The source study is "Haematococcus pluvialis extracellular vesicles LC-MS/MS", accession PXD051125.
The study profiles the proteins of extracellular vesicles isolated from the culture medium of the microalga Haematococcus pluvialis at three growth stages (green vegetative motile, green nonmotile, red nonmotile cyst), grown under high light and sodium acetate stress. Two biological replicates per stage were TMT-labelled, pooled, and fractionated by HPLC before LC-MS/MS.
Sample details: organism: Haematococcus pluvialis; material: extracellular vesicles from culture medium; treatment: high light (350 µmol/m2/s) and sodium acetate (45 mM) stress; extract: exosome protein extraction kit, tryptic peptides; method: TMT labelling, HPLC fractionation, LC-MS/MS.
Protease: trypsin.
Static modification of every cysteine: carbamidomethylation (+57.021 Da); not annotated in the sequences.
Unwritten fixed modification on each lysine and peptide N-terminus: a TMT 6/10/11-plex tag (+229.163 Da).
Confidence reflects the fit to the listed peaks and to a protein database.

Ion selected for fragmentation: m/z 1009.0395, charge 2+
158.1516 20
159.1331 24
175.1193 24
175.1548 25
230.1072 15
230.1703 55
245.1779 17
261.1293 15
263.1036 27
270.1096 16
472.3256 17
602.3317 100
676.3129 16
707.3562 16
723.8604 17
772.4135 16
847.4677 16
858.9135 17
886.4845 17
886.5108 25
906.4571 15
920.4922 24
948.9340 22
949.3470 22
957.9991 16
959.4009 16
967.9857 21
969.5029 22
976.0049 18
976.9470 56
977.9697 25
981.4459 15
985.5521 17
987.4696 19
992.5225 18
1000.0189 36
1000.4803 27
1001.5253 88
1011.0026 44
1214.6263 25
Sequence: GSLDGLNVNDQNANK
Assignment confidence: probable
Share of listed intensity explained: 24% | Cleavages seen: 4 of 14 | Protein match: Small ribosomal subunit protein uS2c (rps2, A0A2K9YRY2) | Neutral mass: 2016.064 Da
Identified fragments:
b4 602.3317
b7 +GLN 886.4845
b8 +V 985.5521
b10 +ND 1214.6263
prec-H2O^2+ 1000.0189
whole tag 230.1703